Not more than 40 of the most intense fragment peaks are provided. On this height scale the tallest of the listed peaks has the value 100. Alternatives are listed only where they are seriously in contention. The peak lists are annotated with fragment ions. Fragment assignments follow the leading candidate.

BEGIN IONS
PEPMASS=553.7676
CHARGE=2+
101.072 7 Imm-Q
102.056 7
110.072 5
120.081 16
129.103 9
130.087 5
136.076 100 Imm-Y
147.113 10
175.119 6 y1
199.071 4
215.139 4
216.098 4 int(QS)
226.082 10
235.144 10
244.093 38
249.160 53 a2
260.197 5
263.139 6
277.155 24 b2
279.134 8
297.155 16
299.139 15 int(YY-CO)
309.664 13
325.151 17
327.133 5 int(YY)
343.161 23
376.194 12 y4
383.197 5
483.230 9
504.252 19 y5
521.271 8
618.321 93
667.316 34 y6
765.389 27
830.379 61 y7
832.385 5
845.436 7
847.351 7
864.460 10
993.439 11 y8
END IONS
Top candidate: LYYYQSGGR
Confidence: confident
Modifications: none
Elemental formula: C51H71N13O15
Mass error: +1.3 ppm
Specificity: one end was not made by the enzyme

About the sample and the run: In terms of species, the sample is from Mus musculus. The proteins were cleaved with trypsin. Instrument for these spectra: Q Exactive.